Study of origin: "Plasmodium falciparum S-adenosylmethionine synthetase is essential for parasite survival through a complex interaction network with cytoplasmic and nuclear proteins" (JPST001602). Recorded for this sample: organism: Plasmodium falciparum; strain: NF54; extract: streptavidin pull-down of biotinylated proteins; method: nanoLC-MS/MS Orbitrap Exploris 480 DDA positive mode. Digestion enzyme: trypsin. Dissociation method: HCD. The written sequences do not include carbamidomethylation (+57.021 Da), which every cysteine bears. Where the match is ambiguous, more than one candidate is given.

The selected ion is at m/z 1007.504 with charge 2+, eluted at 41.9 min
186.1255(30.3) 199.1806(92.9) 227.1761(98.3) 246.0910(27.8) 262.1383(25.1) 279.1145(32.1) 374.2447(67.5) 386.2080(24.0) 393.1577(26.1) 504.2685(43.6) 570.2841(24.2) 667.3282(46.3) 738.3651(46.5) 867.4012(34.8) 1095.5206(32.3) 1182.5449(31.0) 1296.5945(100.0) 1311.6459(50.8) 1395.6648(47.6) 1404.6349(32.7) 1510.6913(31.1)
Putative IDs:
#1 LIFMNVNSDLEAYIEDK [99%]
Elemental formula: C90H140N20O30S | Explained intensity: 80%
Matched peaks: 262.1383 is y2, 504.2685 is y4, 667.3282 is y5, 738.3651 is y6, 867.4012 is y7, 1095.5206 is y9, 1182.5449 is y10, 1296.5945 is y11, 1395.6648 is y12, 227.1761 is b2, 374.2447 is b3, 199.1806 is a2, 246.0910 is internal MN, 279.1145 is internal FM, 393.1577 is internal FMN